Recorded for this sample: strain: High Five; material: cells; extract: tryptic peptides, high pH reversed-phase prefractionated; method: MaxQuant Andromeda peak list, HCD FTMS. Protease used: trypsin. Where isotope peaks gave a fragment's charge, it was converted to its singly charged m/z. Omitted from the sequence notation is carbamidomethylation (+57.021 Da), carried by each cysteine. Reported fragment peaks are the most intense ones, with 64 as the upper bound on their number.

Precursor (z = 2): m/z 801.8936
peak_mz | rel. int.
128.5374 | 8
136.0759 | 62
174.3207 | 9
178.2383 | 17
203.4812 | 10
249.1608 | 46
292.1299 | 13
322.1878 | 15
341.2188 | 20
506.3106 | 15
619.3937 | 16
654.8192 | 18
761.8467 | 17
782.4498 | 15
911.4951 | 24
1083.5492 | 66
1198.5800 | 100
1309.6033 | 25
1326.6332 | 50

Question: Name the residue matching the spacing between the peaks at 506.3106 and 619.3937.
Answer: Here the gap is 113.0831, a match for leucine or isoleucine (L/I) with its residue mass of 113.0841.

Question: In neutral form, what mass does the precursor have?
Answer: 1601.773 Da, which is the difference m/z − 1.00728 multiplied by 2.

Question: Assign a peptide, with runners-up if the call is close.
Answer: LYQDGDEYLAIFR
Probability: 0.99
Lower-ranked matches: n/a

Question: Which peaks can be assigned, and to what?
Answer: 136.0759 [imm Y]; 249.1608 [a2]; 292.1299 [internal YQ]; 322.1878 [y2]; 506.3106 [y4]; 619.3937 [y5]; 654.8192 [y11-H2O(2+)]; 782.4498 [y6]; 911.4951 [y7]; 1083.5492 [y9]; 1198.5800 [y10]; 1309.6033 [y11-NH3]; 1326.6332 [y11]

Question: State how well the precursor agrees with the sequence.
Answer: The mass error is 0.0 ppm, as the calculated m/z is 801.8936.